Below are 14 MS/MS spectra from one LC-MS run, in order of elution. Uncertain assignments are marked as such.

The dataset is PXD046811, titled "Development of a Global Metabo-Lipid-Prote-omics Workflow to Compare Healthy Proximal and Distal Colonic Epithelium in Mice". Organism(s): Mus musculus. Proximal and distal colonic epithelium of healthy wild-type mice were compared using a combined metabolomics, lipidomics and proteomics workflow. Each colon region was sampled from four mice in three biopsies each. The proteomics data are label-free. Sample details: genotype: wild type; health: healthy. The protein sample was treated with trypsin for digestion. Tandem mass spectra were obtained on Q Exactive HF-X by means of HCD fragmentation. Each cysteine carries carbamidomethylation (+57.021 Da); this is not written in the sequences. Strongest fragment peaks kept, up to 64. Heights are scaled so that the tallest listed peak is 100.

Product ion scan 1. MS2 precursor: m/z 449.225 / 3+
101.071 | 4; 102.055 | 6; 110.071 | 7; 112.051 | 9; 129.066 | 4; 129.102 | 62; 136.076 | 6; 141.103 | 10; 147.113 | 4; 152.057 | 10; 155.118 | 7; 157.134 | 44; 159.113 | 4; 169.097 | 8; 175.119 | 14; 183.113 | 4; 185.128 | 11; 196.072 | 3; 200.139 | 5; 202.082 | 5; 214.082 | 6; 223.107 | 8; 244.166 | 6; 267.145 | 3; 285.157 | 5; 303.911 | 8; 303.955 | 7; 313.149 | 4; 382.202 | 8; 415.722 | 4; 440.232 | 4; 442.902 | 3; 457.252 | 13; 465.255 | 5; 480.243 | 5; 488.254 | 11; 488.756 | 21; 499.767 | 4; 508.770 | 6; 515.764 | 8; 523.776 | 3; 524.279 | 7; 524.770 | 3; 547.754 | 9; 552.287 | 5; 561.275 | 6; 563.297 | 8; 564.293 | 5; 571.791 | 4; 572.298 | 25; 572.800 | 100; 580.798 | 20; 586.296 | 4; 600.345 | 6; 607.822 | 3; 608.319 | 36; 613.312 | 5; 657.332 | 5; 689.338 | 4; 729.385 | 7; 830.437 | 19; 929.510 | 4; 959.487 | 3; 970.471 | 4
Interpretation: FRDAAQAEGGPAR [fairly confident, 90%]
Ions assigned:
- 175.119: y1
- 457.252: y5
- 102.055: imm. E
- 561.275: b5
- 657.332: y7
- 586.296: y6
- 101.071: imm. Q
- 689.338: b6

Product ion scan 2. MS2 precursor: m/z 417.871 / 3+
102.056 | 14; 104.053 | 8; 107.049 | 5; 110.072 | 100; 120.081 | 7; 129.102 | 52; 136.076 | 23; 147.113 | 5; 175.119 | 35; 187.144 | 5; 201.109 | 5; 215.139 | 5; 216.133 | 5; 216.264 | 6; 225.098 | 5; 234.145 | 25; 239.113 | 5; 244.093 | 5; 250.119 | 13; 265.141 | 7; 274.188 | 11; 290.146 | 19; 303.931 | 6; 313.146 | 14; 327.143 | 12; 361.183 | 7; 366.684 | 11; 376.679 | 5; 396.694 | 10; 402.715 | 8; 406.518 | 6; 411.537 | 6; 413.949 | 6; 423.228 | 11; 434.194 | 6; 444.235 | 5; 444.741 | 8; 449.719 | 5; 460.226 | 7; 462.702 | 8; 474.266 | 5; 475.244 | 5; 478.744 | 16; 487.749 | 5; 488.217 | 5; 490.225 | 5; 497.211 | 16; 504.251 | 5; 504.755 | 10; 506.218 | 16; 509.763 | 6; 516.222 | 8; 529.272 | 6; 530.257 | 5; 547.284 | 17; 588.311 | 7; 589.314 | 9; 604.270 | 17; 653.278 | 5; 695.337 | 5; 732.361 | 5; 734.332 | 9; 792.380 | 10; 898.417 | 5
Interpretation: NYEIKNEADR [confident, 99%]
Ions assigned:
- 175.119: y1
- 136.076: imm. Y
- 290.146: y2
- 604.270: y5
- 478.744: y8-18(2+)
- 102.056: imm. E
- 250.119: a2
- 423.228: y7(2+)
- 366.684: y6(2+)
- 361.183: y3
- 490.225: y4
- 732.361: y6
- 487.749: y8(2+)

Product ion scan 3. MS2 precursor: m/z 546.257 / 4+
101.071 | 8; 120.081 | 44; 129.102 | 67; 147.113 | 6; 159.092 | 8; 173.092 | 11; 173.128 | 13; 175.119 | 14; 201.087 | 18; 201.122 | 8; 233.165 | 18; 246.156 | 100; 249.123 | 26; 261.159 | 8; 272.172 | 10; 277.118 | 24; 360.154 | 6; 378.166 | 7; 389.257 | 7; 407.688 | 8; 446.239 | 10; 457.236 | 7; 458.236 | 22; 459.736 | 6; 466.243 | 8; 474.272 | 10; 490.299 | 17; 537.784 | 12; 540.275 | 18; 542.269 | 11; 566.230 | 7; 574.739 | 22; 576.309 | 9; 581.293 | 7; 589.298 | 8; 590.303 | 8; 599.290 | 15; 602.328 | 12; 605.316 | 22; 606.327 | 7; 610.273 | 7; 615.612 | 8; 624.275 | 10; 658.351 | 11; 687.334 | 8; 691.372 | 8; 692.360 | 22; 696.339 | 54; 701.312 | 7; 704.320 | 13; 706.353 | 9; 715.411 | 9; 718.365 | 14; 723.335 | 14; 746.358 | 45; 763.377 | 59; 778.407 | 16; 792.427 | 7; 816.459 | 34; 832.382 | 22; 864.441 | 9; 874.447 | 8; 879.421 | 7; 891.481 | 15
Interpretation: WSPHHNCTQVATASDTTLR [fairly confident, 90%]
Ions assigned:
- 746.358: y7-17
- 692.360: y6
- 574.739: b9(2+)
- 605.316: y5
- 490.299: y4
- 175.119: y1
- 624.275: b10(2+)
- 864.441: y8
- 159.092: imm. W
- 101.071: imm. Q
- 389.257: y3
- 701.312: b12-18(2+)
- 566.230: b9-17(2+)
- 459.736: y9-17(2+)
Probably co-isolated: RQQEGFKGTFPDAR, 3+, precursor 546.28. Ions: y2 246.156, y4 458.236, b4 542.269, b5 599.290, y6 706.353, y7 763.377

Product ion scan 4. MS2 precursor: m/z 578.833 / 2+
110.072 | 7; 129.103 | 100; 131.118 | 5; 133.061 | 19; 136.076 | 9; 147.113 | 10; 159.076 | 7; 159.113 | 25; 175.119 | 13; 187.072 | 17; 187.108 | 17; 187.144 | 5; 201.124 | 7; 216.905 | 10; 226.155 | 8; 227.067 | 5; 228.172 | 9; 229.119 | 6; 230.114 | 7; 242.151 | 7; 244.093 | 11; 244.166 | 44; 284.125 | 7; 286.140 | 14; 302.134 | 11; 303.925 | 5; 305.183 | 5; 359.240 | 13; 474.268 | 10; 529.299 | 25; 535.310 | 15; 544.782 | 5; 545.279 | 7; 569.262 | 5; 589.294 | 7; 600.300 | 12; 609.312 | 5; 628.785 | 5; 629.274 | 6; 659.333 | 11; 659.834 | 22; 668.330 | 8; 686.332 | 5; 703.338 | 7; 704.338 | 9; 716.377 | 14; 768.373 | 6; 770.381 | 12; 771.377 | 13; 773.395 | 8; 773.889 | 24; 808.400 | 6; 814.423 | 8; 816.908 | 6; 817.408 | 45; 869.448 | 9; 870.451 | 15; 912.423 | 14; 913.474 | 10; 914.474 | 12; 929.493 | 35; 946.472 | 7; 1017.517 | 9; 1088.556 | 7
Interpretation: VKGDVDVTVPK [leaning, 75%]; else VKGDVDVSLPK [doubtful, 25%]
Ions assigned (first sequence):
- 129.103: y1-18
- 244.166: y2
- 929.493: y9
- 529.299: y10(2+)
- 147.113: y1
- 228.172: b2
- 814.423: b8
- 226.155: y2-18

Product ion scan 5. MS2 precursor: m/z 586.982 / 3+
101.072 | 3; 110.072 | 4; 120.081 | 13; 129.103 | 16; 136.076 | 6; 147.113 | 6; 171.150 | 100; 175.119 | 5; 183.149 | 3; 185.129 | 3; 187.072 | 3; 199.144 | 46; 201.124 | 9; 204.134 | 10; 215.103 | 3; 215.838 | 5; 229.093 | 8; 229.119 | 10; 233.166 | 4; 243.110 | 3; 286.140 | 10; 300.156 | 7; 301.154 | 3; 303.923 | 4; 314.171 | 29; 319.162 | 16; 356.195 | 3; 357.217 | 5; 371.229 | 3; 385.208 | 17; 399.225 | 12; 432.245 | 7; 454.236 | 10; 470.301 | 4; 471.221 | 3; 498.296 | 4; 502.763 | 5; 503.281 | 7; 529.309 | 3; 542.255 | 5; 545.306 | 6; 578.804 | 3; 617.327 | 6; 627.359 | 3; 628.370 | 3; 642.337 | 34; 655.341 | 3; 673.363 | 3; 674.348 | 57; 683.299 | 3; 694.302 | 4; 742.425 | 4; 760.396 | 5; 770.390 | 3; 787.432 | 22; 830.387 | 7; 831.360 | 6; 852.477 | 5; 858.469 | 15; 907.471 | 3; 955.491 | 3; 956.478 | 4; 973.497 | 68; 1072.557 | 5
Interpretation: VEELKGHNPLPSPWR [fairly confident, 90%]
Ions assigned:
- 642.337: y5
- 229.119: b2
- 454.236: b8(2+)
- 201.124: a2
- 175.119: y1
- 502.763: b9(2+)
- 852.477: y7
- 110.072: imm. H
- 907.471: b8
Probably co-isolated: VVDALGNAIDGK, 2+, precursor 586.32. Ions: y1 147.113, b2 199.144, y2 204.134, b3 314.171, y3 319.162, b4 385.208, y4 432.245, b5 498.296, y5 503.281, y6 617.327, y7 674.348, y8 787.432, y9 858.469, y10 973.497

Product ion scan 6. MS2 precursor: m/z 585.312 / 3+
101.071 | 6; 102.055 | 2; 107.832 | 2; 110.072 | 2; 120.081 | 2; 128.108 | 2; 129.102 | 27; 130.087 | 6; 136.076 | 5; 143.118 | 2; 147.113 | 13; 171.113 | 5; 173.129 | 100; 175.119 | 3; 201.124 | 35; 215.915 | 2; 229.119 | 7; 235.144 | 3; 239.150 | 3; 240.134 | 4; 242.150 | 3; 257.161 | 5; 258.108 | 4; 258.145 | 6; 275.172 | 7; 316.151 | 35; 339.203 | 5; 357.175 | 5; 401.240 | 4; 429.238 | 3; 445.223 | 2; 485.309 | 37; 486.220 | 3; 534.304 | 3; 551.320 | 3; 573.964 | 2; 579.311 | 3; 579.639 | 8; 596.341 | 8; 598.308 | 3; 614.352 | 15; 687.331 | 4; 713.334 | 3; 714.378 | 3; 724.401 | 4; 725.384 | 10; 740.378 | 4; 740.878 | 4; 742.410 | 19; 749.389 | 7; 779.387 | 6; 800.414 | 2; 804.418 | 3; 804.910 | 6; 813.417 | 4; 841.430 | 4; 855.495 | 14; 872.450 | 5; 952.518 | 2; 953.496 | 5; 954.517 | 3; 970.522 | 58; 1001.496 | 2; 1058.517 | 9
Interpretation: KQSVEDILKDHWQK [confident, 99%]
Ions assigned:
- 129.102: y1-18
- 147.113: y1
- 579.639: precursor-17(3+)
- 275.172: y2
- 749.389: y12(2+)
- 101.071: imm. Q
- 804.910: y13-17(2+)
- 130.087: y1-17
- 258.145: y2-17
- 357.175: y5(2+)
- 257.161: b2
- 687.331: b6
- 240.134: b2-17
- 740.878: y12-17(2+)
- 813.417: y13(2+)
- 841.430: y6
- 740.378: b12(2+)
- 579.311: precursor-18(3+)
- 713.334: y5
- 598.308: y4
- 954.517: y7
- 534.304: y8(2+)
- 804.418: b13(2+)
- 239.150: b2-18
- 110.072: imm. H
- 800.414: b7
- 102.055: imm. E
- 120.081: b2-18(2+)
Probably co-isolated: SIDLQEPLQK, 2+, precursor 585.82. Ions: b2 201.124, b3 316.151, y4 485.309, y5 614.352, y6 742.410, y7 855.495, y8 970.522

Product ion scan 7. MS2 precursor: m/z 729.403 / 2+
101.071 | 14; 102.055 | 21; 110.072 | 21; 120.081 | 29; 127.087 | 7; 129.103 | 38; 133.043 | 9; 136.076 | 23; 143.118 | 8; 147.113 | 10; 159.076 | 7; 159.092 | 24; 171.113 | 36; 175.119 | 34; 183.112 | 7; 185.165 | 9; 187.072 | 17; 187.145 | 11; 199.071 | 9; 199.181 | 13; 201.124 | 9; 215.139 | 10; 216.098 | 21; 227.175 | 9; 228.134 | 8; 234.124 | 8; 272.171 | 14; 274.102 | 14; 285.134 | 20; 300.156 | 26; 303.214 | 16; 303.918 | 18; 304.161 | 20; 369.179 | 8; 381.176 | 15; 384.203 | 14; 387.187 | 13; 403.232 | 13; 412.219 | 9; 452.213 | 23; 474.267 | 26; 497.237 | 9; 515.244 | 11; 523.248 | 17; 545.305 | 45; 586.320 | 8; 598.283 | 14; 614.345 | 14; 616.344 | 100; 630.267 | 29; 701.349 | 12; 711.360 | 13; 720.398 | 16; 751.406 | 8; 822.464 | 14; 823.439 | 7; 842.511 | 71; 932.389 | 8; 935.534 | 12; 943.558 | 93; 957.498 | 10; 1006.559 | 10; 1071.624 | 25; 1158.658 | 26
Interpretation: LGESQTLLAAAVER [confident, 99%]
Ions assigned:
- 616.344: y6
- 943.558: y9
- 842.511: y8
- 545.305: y5
- 171.113: b2
- 175.119: y1
- 1158.658: y11
- 300.156: b3
- 474.267: y4
- 1071.624: y10
- 102.055: imm. E
- 216.098: int. SQ
- 304.161: y2
- 187.072: int. GE
- 720.398: precursor-18(2+)
- 598.283: b6-18
- 101.071: imm. Q
- 274.102: int. GES
- 199.181: int. LL-28
- 387.187: b4
- 403.232: y3
- 187.145: int. TL-28
- 515.244: b5
- 215.139: int. TL
- 227.175: int. LL
- 497.237: b5-18
- 143.118: a2
- 369.179: b4-18
- 159.076: int. GE-28

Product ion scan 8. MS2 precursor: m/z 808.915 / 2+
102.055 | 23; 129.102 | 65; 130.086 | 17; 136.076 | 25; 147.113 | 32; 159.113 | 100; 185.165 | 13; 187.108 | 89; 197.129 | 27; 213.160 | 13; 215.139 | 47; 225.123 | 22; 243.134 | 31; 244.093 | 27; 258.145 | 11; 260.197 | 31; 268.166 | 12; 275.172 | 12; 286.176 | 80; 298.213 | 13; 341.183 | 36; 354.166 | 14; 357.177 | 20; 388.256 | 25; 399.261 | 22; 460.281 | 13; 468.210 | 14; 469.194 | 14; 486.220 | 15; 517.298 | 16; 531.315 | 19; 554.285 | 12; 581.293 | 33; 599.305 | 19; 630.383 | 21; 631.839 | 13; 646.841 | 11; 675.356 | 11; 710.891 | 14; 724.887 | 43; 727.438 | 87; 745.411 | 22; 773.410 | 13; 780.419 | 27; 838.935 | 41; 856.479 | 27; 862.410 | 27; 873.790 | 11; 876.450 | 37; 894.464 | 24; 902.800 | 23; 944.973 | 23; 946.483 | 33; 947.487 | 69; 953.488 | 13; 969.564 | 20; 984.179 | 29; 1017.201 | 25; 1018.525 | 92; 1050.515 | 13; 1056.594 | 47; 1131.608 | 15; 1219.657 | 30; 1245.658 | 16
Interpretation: ELENLAAMDLELQK [confident, 99%]
Ions assigned:
- 1018.525: y9
- 947.487: y8
- 129.102: y1-18
- 215.139: a2
- 876.450: y7
- 581.293: b5-18
- 147.113: y1
- 243.134: b2
- 388.256: y3
- 102.055: a1
- 225.123: b2-18
- 745.411: y6
- 630.383: y5
- 357.177: int. LEN
- 599.305: b5
- 130.086: y1-17
- 517.298: y4
- 1245.658: y11
- 486.220: b4
- 1131.608: y10
- 468.210: b4-18
- 469.194: b4-17
- 354.166: b3-18
- 275.172: y2
- 258.145: y2-17
Probably co-isolated: SVVLMSHLGRPDGVPMPDKYSLEPVAAELK, 4+, precursor 809.68. Ions: b2 187.108, y2 260.197, b3 286.176, b4 399.261, y5 531.315, y7 727.438, y8 856.479, y9 969.564, y10 1056.594, y11 1219.657

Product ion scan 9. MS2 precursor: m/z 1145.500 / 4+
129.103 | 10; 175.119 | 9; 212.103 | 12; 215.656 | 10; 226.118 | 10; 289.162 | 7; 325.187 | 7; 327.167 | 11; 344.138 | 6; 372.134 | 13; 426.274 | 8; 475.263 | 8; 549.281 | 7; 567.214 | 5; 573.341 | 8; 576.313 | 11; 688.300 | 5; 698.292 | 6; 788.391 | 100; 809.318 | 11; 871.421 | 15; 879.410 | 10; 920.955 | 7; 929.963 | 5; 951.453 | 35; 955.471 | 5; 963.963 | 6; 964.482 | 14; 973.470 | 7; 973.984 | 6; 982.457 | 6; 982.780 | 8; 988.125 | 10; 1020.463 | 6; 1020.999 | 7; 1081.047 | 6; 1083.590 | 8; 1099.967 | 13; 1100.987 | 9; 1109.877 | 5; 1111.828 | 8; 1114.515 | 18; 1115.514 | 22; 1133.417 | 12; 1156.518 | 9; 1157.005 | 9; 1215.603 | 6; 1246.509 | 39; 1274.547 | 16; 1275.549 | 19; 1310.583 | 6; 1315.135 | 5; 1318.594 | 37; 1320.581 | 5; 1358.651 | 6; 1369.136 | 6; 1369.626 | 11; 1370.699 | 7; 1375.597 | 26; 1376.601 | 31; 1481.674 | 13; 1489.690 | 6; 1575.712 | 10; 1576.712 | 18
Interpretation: MPFCEHMAELPNCPQTPNLICGTDGLTYENECHLCLTR [tentative, 60%]
Ions assigned:
- 1246.509: b10
- 1318.594: y22(2+)
- 372.134: int. PNC
- 1099.967: y18(2+)
- 1481.674: y25(2+)
- 1133.417: b9
- 809.318: b13(2+)
- 1369.626: y23(2+) M+1
- 327.167: int. PQT
- 879.410: y22(3+)
- 988.125: y25(3+)
- 175.119: y1
- 1156.518: y19(2+)
- 1111.828: y28(3+)
- 325.187: int. LPN
- 549.281: y4
- 698.292: int. PNCPQT
- 1369.136: y23(2+)
- 567.214: b9(2+)

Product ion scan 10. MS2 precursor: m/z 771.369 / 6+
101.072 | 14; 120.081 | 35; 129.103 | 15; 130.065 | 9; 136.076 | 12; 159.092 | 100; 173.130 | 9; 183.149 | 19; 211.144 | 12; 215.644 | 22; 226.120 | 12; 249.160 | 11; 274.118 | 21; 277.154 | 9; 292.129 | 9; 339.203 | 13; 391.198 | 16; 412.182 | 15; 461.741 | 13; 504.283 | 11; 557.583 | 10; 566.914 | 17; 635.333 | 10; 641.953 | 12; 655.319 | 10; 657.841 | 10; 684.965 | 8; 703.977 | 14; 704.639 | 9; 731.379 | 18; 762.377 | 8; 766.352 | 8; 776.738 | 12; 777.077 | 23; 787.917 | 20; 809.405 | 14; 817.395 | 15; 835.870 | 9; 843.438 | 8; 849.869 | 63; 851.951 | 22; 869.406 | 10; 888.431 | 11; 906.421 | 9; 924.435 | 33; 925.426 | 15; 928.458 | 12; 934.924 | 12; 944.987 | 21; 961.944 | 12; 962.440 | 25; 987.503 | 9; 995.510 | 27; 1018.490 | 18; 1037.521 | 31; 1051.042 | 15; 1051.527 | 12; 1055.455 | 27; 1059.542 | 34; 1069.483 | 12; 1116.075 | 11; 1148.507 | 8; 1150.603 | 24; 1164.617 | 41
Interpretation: KEDAGHYQCGAHSSGLPQEGWPIQTWQLFVNEESTIPNRR [fairly confident, 90%]
Ions assigned:
- 159.092: imm. W
- 849.869: b16(2+)
- 1164.617: y19(2+)
- 120.081: imm. F
- 1059.542: y17(2+)
- 1055.455: b20(2+)
- 995.510: y16(2+)
- 777.077: y19(3+) M+1
- 851.951: y14(2+)
- 944.987: y15(2+)
- 787.917: y13(2+)
- 183.149: int. LP-28
- 731.379: y12(2+)
- 566.914: b16(3+)
- 412.182: int. PQEG
- 101.072: imm. Q
- 703.977: b20(3+)
- 339.203: int. LPQ
- 776.738: y19(3+)
- 136.076: imm. Y
- 226.120: int. PQ
- 641.953: b18(3+)
- 211.144: int. LP
- 1116.075: y18(2+)
- 657.841: y11(2+)
- 292.129: int. YQ
- 1148.507: b21(2+)
- 843.438: y14-17(2+)
- 684.965: b19(3+)

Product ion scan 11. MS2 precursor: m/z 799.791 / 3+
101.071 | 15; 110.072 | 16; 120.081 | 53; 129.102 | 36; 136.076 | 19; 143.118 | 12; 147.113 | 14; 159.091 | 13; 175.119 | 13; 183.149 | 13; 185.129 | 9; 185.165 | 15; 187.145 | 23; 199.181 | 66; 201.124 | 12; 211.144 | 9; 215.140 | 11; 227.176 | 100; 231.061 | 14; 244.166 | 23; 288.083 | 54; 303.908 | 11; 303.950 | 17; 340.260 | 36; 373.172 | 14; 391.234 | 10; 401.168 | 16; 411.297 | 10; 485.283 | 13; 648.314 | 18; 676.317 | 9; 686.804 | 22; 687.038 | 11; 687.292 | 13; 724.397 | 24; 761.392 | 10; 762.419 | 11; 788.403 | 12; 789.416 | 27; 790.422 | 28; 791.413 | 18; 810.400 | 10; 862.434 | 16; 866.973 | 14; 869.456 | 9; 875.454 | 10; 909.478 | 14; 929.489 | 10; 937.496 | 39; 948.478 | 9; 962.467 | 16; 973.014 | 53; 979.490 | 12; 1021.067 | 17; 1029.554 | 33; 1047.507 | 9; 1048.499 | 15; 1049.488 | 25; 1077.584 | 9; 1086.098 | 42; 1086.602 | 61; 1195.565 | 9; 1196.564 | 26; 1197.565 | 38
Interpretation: LLLLAGVDRLDKDLTIGQMQGK [fairly confident, 90%]
Ions assigned:
- 227.176: b2
- 199.181: a2
- 1086.602: y20(2+) M+1
- 973.014: y18(2+)
- 1086.098: y20(2+)
- 937.496: y17(2+)
- 340.260: b3
- 129.102: y1-18
- 1029.554: y19(2+)
- 724.397: y20(3+)
- 648.314: y6
- 101.071: imm. Q
- 147.113: y1
- 411.297: int. LLLA
- 761.392: y7
- 1077.584: y20-17(2+)

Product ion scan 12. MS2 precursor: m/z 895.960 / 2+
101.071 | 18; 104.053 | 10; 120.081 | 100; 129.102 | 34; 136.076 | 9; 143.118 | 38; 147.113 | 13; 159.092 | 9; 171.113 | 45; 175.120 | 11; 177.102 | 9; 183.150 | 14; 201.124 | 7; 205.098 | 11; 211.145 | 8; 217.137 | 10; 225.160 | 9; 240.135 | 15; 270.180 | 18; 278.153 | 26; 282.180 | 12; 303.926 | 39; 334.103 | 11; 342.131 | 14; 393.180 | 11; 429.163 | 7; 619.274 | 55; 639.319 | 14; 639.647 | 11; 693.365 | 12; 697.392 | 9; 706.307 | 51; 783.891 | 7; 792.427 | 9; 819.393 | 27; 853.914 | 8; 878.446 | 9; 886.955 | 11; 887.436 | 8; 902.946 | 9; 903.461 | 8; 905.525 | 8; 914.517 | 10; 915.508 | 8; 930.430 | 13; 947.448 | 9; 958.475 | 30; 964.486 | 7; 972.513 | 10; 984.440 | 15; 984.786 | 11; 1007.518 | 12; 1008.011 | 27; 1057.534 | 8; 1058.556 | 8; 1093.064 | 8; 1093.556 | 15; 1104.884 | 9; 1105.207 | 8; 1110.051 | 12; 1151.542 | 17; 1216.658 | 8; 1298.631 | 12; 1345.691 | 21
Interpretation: EKTSPFELYQFFVR [tentative, 60%]
Ions assigned:
- 120.081: imm. F
- 819.393: b7
- 1345.691: y10
- 101.071: imm. Q
- 240.135: b2-18
- 175.120: y1
- 886.955: precursor-18(2+)
- 972.513: y7
- 136.076: imm. Y
- 887.436: precursor-17(2+)

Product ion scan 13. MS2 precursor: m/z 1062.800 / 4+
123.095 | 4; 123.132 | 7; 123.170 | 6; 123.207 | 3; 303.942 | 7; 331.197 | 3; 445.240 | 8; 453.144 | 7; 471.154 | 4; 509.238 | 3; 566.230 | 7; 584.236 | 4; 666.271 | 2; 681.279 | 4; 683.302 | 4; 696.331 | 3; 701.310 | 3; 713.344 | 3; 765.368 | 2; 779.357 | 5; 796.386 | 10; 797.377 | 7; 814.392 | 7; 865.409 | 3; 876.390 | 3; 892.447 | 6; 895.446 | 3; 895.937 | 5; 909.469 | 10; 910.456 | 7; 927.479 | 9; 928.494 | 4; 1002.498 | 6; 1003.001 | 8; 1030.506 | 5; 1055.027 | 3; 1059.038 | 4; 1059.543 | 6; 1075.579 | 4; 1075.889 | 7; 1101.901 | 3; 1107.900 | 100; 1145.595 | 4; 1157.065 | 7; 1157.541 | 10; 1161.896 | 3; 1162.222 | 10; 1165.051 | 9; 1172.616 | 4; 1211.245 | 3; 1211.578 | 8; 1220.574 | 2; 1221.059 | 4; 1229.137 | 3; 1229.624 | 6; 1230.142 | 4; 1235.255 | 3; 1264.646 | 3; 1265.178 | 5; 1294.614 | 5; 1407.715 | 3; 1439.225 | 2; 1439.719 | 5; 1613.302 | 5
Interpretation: ILDENGATLPPGQEGDIALQVLPERPFGLFTHYVDNPSK [fairly confident, 90%]
Ions assigned:
- 1107.900: y30(3+)
- 909.469: b9-18
- 796.386: b8-18
- 927.479: b9
- 1003.001: y17(2+) M+1
- 445.240: y4
- 814.392: b8
- 910.456: b9-17
- 1002.498: y17(2+)
- 1059.543: y18(2+) M+1
- 1172.616: y20(2+)
- 1145.595: y31(3+)
- 1059.038: y18(2+)
- 1229.137: y21(2+)
- 331.197: y3
- 713.344: b7
- 509.238: int. PPGQE

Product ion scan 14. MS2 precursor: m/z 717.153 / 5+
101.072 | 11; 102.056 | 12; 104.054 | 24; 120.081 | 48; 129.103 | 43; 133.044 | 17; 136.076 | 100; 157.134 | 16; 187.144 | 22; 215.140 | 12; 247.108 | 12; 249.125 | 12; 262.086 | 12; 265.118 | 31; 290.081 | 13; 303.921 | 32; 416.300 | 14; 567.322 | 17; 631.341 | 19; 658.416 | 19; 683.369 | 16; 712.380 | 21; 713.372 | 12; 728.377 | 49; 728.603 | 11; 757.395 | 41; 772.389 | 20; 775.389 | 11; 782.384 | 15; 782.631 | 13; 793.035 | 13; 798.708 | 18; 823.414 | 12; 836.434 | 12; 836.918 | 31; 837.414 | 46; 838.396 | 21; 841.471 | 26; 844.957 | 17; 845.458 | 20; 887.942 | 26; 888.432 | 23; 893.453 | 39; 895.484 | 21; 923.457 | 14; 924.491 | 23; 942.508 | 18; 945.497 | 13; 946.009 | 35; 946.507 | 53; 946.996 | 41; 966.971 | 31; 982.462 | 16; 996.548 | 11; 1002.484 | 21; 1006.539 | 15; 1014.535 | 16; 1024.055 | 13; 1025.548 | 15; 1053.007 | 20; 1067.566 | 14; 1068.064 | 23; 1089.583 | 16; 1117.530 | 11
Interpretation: KIEDELITFVCETASATCPMVHKDGVDLAGFK [fairly confident, 90%]
Ions assigned:
- 728.377: b6
- 120.081: imm. F
- 837.414: y15(2+)
- 129.103: y1-18
- 757.395: y14(2+)
- 966.971: y18(2+)
- 841.471: b7
- 887.942: y16(2+)
- 104.054: imm. M
- 924.491: b8-18
- 1002.484: y19(2+)
- 1053.007: y20(2+)
- 942.508: b8
- 798.708: y22(3+)
- 133.044: imm. C(cam)
- 1089.583: b9
- 923.457: y17(2+)
- 102.056: imm. E
- 1117.530: y21(2+)